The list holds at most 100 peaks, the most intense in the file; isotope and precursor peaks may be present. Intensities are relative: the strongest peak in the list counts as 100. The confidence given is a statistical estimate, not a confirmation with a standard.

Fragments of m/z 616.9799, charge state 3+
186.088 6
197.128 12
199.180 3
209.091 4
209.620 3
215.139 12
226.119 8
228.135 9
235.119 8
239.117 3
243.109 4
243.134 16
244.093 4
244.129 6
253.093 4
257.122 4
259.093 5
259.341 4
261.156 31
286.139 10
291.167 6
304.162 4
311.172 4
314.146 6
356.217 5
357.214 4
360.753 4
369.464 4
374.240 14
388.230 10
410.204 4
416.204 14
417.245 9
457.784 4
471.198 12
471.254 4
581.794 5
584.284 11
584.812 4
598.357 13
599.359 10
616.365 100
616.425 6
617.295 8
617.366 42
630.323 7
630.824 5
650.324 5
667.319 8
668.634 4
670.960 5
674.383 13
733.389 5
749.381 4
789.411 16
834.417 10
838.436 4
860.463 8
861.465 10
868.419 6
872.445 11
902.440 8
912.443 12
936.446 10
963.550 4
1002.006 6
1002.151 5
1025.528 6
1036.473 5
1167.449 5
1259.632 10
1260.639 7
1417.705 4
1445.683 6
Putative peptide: LGANAYPHLYGGSSGLKGS - 99%
Mods: none; Chemical formula: C82H125N23O26; Error: +0.7 ppm; Protein: Chlorosome protein E (csmE, Q46386); Residues: 44-62; Measured neutral mass: 1847.918 Da; Stretches of unproven order: G2-Y6, G11-G15, K17-G18
Identified fragments: y3 (291.167), y9 (749.381), y10 (912.443), y11 (1025.528), y12++ (581.794), y13 (1259.632), y13++ (630.323), y18++ (868.419), b15 (1445.683), b18++ (872.445), b5-NH3 (410.204), y13++ M+1 (630.824), y13 M+1 (1260.639)

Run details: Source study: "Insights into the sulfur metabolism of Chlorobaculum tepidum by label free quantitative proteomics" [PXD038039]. Material from Chlorobaculum tepidum TLS was analysed. Digestion protease: trypsin. MS2 fragmentation method: HCD.